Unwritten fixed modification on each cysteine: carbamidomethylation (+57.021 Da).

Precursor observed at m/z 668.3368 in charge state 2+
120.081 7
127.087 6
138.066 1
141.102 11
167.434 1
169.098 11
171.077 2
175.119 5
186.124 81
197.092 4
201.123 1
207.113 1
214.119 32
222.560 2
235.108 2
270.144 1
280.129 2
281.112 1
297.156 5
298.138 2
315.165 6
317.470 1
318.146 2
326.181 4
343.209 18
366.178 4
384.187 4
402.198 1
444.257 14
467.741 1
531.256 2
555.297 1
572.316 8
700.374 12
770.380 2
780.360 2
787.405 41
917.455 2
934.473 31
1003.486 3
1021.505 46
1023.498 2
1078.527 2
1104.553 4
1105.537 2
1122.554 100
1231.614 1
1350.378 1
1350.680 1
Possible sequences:
#1 NVTSFSQQTPAR (confidence 99%)
Modified residues: none | Matched intensity: 93% | Bond coverage: 9 of 11 | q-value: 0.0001 | From protein: Ribosomal eL28/Mak16 domain-containing protein (BJF96_g4611, A0A2J8DQP3) | Order taken from the database: N1-V2, P10-A11
Ions assigned:
120.081 7 immonium F
127.087 6 unassigned
138.066 1 unassigned
141.102 11 int PA-28
167.434 1 unassigned
169.098 11 int PA
171.077 2 unassigned
175.119 5 y1
186.124 81 a2
197.092 4 b2-17
201.123 1 int VT
207.113 1 int SF-28
214.119 32 b2
222.560 2 unassigned
235.108 2 int SF
270.144 1 int TPA
280.129 2 unassigned
281.112 1 unassigned
297.156 5 b3-18
298.138 2 b3-17
315.165 6 b3
317.470 1 unassigned
318.146 2 unassigned
326.181 4 y3-17
343.209 18 y3
366.178 4 unassigned
384.187 4 b4-18
402.198 1 b4
444.257 14 y4
467.741 1 y8^2+
531.256 2 b5-18
555.297 1 unassigned
572.316 8 y5
700.374 12 y6
770.380 2 y7-17
780.360 2 unassigned
787.405 41 y7
917.455 2 y8-17
934.473 31 y8
1003.486 3 unassigned
1021.505 46 y9
1023.498 2 unassigned
1078.527 2 unassigned
1104.553 4 y10-18
1105.537 2 y10-17
1122.554 100 y10
1231.614 1 unassigned
1350.378 1 unassigned
1350.680 1 unassigned

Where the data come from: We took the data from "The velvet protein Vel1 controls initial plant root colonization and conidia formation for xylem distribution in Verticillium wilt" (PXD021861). The sample was sourced from Verticillium dahliae JR2. The study characterises the four velvet proteins of the plant-pathogenic fungus Verticillium dahliae (Vel1, Vel2, Vel3, Vos1) in development, secondary metabolism and tomato infection. For the proteomics part, GFP-tagged velvet proteins were affinity-purified from vegetative mycelium with GFP-Trap beads and compared with free GFP and wild-type controls to find interaction partners. The sample: strain: JR2; material: mycelium; medium: potato dextrose medium; time: 72 h growth; extract: GFP-Trap affinity pull-down. Peptides were produced with trypsin as the protease. For these measurements the instrument was Q Exactive HF. These are deconvoluted peaks, so an ion of higher charge, the precursor included, can appear at its 1+ m/z.